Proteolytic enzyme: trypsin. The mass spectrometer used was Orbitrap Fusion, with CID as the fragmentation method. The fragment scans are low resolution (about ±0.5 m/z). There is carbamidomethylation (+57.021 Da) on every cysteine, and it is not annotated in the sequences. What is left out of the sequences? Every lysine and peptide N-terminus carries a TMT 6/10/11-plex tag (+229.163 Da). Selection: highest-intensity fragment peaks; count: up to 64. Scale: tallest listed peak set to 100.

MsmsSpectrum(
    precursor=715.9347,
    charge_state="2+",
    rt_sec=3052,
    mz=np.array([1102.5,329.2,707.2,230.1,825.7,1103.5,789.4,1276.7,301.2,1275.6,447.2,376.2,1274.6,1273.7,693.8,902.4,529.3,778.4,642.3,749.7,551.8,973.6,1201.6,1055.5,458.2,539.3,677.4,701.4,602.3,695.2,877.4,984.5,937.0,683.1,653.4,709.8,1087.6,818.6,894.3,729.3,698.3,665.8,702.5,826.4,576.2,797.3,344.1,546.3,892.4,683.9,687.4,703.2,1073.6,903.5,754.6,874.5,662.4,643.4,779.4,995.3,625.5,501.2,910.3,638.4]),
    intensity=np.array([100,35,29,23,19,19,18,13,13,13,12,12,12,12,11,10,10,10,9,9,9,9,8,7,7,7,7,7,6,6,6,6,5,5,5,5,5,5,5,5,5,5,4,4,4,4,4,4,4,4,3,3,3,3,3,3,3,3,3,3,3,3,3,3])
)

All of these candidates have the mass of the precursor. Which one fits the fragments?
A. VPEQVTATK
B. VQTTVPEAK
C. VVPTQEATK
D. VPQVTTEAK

The answer is D, VPQVTTEAK.

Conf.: 99%
Peak labels:
a1	301.2
b1	329.2
y1	376.2
y2	447.2
y8^2	551.8
y3	576.2
b4	653.4
y4	677.4
precursor-H2O^2	707.2
y5	778.4
y5 iso1	779.4
y6	877.4
b7	984.5
b8	1055.5
y8	1102.5
y8 iso1	1103.5